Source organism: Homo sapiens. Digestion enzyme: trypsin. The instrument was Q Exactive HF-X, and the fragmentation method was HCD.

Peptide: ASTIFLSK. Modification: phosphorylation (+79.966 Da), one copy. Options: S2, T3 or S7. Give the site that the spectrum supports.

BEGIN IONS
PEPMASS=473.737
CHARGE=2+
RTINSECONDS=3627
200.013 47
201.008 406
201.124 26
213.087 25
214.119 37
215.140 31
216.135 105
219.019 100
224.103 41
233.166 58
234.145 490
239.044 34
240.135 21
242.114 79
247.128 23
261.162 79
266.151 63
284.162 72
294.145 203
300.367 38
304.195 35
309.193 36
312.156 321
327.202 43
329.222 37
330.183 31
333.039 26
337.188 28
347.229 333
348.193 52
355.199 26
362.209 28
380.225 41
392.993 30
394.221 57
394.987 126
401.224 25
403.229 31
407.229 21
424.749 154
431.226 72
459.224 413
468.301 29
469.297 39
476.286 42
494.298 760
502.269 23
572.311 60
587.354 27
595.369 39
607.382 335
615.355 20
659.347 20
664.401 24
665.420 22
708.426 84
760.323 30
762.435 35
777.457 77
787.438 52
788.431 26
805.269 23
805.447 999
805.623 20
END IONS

With the modification at S2, the peptide reads AS[Phospho]TIFLSK. The evidence from b2 at 239.044 and y6 at 708.426 fits S2 and not T3. S2, not S7, is consistent with y2 at 234.145, y4 at 494.298 and y5 at 607.382.

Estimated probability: 0.99
Identified fragments: 216.135 y2-H2O; 234.145 y2; 239.044 b2; 242.114 b3-H3PO4; 304.195 y5++; 329.222 y3-H2O; 330.183 int FLS-H2O; 347.229 y3; 348.193 int FLS; 355.199 b4-H3PO4; 362.209 int TIF; 424.749 precursor-H3PO4++; 476.286 y4-H2O; 494.298 y4; 502.269 b5-H3PO4; 607.382 y5; 615.355 b6-H3PO4; 708.426 y6; 777.457 y7-H3PO4